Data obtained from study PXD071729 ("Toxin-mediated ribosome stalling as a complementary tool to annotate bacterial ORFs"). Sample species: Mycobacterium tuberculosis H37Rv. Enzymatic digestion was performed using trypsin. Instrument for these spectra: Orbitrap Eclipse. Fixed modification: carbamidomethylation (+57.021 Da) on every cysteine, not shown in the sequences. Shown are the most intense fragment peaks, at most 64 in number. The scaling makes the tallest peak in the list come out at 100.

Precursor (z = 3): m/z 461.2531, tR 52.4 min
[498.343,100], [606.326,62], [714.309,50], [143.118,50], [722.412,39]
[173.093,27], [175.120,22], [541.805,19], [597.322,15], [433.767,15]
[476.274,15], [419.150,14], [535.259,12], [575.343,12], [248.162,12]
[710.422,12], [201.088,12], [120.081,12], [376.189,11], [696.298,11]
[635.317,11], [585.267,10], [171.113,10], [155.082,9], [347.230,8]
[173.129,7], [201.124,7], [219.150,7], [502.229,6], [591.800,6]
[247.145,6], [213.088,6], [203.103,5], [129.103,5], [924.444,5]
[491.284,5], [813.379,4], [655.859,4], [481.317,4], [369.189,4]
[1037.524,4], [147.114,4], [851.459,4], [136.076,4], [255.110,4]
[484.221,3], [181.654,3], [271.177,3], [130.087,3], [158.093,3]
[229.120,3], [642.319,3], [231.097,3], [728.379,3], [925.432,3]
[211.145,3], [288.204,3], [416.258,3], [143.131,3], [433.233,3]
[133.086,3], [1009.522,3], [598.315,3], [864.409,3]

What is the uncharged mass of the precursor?
From (m/z − 1.00728) × 3 we get 1380.737 Da.

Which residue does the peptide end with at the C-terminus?
Arginine (R)

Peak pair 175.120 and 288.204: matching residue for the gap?
The residue matching the gap of 113.084 is leucine or isoleucine (L/I), residue mass 113.084.

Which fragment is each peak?
| m/z | ion |
|---|---|
| 175.120 | y1 +R |
| 288.204 | y2 +I |
| 498.343 | y4 +PL |
| 710.422 | y6 +PD |
| 433.767 | y7++ +R |
| 491.284 | y8++ +D |
| 541.805 | y9++ +T |
| 606.326 | y10++ +E |
| 655.859 | y11++ +V |
| 171.113 | b2 +AV |
| 158.093 | y1-NH3 |
| 271.177 | y2-NH3 |
| 481.317 | y4-NH3 |
| 597.322 | y10-H2O++ |
| 376.189 | b7-H2O++ |
| 143.118 | a2 |
| 201.124 | int. VE-CO |
| 203.103 | int. ET-CO |
| 211.145 | int. PL |
| 213.088 | int. PD |
| 229.120 | int. VE |
| 231.097 | int. ET |
| 369.189 | int. DRP |
| 484.221 | int. DRPD |
| 502.229 | int. ETDR |

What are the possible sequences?
AVETDRPDPLIR - 99%

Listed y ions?
y1, y2, y4, y6, y7, y8, y9, y10 and y11.

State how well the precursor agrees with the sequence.
Referenced to the computed m/z of 461.2527, the error is +1.0 ppm.

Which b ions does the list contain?
b2.

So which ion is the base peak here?
The ion y4 gives the peak at m/z 498.343; it corresponds to the last 4 residues (PLIR), charge 1+.